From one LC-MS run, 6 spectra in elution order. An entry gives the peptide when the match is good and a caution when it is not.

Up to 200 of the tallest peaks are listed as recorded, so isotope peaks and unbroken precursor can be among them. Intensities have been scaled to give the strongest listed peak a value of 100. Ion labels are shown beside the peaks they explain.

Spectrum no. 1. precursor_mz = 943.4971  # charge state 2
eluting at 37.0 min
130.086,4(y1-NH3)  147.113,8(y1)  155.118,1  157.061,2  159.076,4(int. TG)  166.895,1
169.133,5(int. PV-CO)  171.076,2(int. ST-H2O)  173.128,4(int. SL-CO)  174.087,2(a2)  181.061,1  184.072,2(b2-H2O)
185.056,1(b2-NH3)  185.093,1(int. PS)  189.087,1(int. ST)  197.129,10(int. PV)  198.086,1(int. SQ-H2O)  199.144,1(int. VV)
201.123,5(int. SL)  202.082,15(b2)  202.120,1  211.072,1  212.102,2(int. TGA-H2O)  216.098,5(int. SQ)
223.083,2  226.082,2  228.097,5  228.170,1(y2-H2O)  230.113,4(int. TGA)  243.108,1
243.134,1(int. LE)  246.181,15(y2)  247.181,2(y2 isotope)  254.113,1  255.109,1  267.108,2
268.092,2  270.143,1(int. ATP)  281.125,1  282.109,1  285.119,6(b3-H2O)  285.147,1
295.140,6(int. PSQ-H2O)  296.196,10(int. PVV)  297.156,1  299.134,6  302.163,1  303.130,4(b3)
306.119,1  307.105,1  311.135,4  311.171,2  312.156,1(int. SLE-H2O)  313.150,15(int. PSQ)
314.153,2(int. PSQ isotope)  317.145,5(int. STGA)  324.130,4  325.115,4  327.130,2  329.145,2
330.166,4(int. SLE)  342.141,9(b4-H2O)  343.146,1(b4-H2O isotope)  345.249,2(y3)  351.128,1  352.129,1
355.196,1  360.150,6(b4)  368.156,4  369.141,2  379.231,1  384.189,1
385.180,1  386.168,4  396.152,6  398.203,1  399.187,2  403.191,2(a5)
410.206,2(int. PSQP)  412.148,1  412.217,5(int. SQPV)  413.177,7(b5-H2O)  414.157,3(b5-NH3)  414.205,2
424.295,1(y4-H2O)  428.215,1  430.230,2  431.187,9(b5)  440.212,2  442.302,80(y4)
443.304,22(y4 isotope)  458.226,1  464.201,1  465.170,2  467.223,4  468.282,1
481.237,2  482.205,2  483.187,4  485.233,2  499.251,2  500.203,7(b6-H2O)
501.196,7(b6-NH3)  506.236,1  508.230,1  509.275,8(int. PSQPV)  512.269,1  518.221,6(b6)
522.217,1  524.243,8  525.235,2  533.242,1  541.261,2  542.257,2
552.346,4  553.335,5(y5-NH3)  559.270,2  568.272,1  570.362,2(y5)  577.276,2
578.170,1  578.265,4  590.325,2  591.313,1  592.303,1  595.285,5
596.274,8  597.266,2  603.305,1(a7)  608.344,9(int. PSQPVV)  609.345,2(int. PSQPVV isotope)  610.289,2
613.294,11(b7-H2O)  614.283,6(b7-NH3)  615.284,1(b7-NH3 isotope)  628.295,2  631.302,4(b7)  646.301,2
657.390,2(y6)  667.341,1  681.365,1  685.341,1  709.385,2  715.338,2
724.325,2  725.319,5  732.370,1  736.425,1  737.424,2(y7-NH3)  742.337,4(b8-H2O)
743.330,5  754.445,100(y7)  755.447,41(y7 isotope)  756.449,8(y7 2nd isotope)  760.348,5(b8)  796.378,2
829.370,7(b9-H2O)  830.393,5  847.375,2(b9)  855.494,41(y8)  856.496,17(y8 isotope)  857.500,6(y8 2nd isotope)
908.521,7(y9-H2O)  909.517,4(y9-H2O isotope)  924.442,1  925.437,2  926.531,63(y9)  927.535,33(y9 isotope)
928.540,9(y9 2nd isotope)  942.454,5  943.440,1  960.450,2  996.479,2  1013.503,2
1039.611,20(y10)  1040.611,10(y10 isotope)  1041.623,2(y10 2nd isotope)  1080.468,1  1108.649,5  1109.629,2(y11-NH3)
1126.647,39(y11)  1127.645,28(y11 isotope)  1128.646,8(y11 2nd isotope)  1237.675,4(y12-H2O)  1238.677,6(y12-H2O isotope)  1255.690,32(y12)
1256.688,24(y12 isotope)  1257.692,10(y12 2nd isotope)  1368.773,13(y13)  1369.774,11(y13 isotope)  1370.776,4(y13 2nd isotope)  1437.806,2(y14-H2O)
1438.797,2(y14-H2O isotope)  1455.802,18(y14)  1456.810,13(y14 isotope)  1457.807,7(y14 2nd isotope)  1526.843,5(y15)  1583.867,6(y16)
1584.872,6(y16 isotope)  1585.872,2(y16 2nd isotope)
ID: NSTGASLESIATPSQPVVK (0.99)
Mass error: +0.2 ppm | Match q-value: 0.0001 | From protein: Cell division protein FtsZ (ftsZ, A0A1Q2RL55) | Precursor neutral mass: 1884.980 Da

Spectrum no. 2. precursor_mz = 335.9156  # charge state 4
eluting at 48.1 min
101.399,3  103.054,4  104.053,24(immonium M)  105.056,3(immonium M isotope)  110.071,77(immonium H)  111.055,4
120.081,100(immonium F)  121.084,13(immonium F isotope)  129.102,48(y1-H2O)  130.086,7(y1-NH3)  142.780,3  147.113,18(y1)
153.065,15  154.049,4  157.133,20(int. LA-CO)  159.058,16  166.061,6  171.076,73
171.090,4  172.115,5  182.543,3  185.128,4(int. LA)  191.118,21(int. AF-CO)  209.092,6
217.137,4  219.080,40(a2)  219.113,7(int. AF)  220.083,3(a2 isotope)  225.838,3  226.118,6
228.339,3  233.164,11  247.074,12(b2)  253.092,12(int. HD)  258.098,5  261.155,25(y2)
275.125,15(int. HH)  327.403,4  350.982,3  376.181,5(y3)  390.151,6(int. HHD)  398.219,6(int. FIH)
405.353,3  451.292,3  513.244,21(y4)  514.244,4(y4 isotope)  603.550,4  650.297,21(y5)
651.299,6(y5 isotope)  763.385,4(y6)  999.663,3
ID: DMLAFIHHDNK (0.90); or DMLAFIHHNDK (0.10)
More than one peptide fits the precursor and some of the fragments.
Mass error: -0.8 ppm | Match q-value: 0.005 | From protein: Fumarate reductase flavoprotein subunit (frdA, O06913) | Precursor neutral mass: 1339.633 Da

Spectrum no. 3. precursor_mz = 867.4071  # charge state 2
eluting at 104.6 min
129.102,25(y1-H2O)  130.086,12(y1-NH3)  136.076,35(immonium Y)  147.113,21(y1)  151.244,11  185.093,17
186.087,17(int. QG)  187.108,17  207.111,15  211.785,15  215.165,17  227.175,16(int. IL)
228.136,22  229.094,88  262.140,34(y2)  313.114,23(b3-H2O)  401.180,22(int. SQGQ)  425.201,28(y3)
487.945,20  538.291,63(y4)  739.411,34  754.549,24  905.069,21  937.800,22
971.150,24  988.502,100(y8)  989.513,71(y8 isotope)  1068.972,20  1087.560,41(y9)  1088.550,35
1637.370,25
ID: DSQGQMVYSSILYDK (0.90)
Mass error: +1.1 ppm | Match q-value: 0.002 | Precursor neutral mass: 1732.800 Da

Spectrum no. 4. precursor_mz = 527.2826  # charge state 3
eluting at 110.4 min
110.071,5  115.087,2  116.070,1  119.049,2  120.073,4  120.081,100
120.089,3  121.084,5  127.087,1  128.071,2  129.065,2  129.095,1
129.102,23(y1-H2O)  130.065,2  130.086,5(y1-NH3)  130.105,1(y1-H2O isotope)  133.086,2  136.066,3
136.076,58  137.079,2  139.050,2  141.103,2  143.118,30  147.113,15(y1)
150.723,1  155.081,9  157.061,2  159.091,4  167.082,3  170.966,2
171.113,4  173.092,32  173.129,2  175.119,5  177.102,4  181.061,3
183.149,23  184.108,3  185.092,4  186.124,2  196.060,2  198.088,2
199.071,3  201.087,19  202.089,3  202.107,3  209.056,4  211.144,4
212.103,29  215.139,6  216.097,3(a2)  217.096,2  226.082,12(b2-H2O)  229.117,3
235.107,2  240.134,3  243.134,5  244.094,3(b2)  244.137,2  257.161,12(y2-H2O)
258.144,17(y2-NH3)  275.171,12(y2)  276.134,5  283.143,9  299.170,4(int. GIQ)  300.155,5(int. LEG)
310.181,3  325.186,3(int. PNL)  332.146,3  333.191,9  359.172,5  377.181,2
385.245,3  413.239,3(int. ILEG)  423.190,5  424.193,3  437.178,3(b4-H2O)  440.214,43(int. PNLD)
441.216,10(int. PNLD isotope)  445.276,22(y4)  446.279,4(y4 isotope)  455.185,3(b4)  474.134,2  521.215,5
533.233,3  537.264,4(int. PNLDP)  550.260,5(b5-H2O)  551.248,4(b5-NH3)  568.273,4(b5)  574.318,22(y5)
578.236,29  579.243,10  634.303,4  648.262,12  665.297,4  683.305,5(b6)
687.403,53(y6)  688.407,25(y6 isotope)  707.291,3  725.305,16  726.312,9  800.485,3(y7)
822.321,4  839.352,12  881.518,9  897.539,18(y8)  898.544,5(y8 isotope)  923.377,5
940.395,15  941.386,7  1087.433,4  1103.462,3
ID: ENPNLDPILEGIQK (0.50); or ENPNLDPILEGLQK (0.50)
Leucine and isoleucine cannot be told apart here.
Precursor neutral mass: 1578.826 Da

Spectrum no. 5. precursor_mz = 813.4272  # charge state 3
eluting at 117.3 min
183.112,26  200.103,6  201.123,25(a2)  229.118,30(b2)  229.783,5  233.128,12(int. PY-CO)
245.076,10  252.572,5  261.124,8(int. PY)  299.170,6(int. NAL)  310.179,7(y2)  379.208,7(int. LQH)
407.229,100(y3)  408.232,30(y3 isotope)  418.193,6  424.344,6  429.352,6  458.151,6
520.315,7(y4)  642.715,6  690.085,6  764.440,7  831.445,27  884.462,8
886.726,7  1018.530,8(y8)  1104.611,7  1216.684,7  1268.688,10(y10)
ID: LDSSDNALILQHLQQNQIPYK (0.90)
Mass error: -0.2 ppm | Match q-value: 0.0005 | Precursor neutral mass: 2437.260 Da

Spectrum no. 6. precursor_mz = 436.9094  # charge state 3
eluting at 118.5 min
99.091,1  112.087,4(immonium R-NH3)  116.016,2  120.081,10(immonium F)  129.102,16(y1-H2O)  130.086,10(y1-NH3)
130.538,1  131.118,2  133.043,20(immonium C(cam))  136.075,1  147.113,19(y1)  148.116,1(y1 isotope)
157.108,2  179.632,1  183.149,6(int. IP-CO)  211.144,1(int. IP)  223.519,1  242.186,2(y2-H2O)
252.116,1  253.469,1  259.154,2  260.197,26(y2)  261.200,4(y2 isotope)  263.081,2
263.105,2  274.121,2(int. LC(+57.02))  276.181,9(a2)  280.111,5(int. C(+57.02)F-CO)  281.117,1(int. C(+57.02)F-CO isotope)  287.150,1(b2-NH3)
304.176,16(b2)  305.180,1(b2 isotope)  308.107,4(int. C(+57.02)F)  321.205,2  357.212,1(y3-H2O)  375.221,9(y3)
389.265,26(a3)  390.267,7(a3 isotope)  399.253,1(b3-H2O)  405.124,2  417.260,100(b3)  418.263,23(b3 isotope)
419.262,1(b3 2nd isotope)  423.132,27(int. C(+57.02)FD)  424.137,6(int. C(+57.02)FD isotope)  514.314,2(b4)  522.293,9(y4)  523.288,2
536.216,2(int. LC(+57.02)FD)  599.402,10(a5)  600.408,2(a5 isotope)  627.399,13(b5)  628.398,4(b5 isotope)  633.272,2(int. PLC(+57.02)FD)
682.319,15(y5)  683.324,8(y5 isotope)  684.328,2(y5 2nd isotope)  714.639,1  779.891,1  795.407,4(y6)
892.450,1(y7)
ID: RFIPLC(+57.02)FDLK (0.99)
Mass error: +0.3 ppm | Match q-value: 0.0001 | Precursor neutral mass: 1307.706 Da

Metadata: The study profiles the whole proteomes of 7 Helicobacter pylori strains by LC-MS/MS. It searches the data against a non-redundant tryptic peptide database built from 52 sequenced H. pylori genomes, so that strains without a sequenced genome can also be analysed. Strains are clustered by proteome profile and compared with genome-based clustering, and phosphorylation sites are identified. Recorded for this sample: organism: Helicobacter pylori. Digest: trypsin.